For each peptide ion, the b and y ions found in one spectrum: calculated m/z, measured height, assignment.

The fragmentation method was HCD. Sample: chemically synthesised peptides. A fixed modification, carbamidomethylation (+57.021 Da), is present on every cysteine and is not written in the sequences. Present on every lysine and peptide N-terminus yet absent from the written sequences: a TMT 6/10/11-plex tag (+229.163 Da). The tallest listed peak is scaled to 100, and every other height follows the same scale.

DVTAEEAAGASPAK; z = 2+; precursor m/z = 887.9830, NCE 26
1. [345.197,32] b1
2. [376.276,28] y1
3. [444.266,36] b2
4. [544.366,100] y3
5. [545.313,22] b3
6. [616.350,23] b4
7. [631.398,63] y4
8. [702.435,12] y5
9. [745.393,37] b5
10. [759.456,67] y6
11. [830.493,40] y7
12. [874.436,45] b6
13. [901.530,39] y8
14. [945.473,45] b7
15. [1016.510,51] b8
16. [1030.573,31] y9
17. [1073.531,12] b9
18. [1144.568,33] b10
19. [1159.616,14] y10
20. [1230.653,13] y11
21. [1231.600,35] b11
22. [1331.700,16] y12
23. [1399.690,11] b13

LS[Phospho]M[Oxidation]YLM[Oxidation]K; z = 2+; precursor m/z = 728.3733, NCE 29
1. [343.254,100] b1
2. [376.276,89] y1
3. [510.253,56] b2
4. [523.311,27] y2
5. [636.395,22] y3
6. [799.459,27] y4
7. [820.351,14] b4
8. [933.435,18] b5
9. [946.494,34] y5
10. [1080.471,15] b6

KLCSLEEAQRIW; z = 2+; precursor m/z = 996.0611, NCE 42
1. [205.097,17] y1
2. [318.181,14] y2
3. [474.282,65] y3
4. [587.428,100] b1
5. [595.354,93] b6 2+
6. [602.341,12] y4
7. [659.876,96] b7 2+
8. [673.378,52] y5
9. [695.394,37] b8 2+
10. [700.512,20] b2
11. [759.424,14] b9 2+
12. [802.421,37] y6
13. [837.474,8] b10 2+
14. [860.543,15] b3
15. [931.463,10] y7
16. [947.575,22] b4
17. [1044.547,8] y8
18. [1060.659,16] b5
19. [1131.579,9] y9
20. [1189.702,27] b6
21. [1318.744,17] b7
22. [1389.781,6] b8
23. [1404.694,9] y11
24. [1517.840,6] b9

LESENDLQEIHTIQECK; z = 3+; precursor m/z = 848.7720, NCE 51
1. [343.254,60] b1
2. [376.276,18] y1
3. [472.297,79] b2
4. [536.306,17] y2
5. [559.329,38] b3
6. [665.349,7] y3
7. [688.371,39] b4
8. [793.408,4] y4
9. [802.414,19] b5
10. [917.441,100] b6
11. [1030.525,8] b7
12. [1158.584,4] b8
13. [1287.627,1] b9

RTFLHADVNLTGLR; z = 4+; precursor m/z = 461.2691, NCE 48
1. [175.119,69] y1
2. [193.639,4] b1 2+
3. [244.163,9] b2 2+
4. [288.203,7] y2
5. [295.515,17] b5 3+
6. [317.697,30] b3 2+
7. [319.194,2] b6 3+
8. [345.224,50] y3
9. [357.536,22] b7 3+
10. [374.239,54] b4 2+
11. [386.271,7] b1
12. [442.769,100] b5 2+
13. [446.272,61] y4
14. [478.287,19] b6 2+
15. [487.319,7] b2
16. [535.801,93] b7 2+
17. [559.356,15] y5
18. [585.335,2] b8 2+
19. [634.387,17] b3
20. [642.357,4] b9 2+
21. [673.399,7] y6
22. [747.471,28] b4
23. [884.530,2] b5

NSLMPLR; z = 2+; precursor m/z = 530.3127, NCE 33
1. [175.119,100] y1
2. [288.203,2] y2
3. [344.213,17] b1
4. [385.256,14] y3
5. [431.245,21] b2
6. [544.329,61] b3
7. [629.380,5] y5
8. [675.370,86] b4
9. [716.412,13] y6
10. [772.422,6] b5
11. [885.507,19] b6

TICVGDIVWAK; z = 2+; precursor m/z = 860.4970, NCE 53
1. [331.218,100] b1
2. [376.276,21] y1
3. [444.302,34] b2
4. [447.313,14] y2
5. [604.333,27] b3
6. [633.392,5] y3
7. [703.401,5] b4
8. [732.461,1] y4
9. [760.422,4] b5
10. [875.449,29] b6
11. [988.534,1] b7

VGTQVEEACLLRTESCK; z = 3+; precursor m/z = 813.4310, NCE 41
1. [329.239,84] b1
2. [376.276,55] y1
3. [386.260,42] b2
4. [487.308,35] b3
5. [615.366,100] b4
6. [623.338,52] y3
7. [714.435,57] b5
8. [733.886,43] y10 2+
9. [752.381,23] y4
10. [798.408,20] y11 2+
11. [843.477,57] b6
12. [853.429,60] y5
13. [908.477,14] b14 2+
14. [912.463,21] y13 2+
15. [972.520,32] b7
16. [1043.557,34] b8
17. [1055.527,32] y16 2+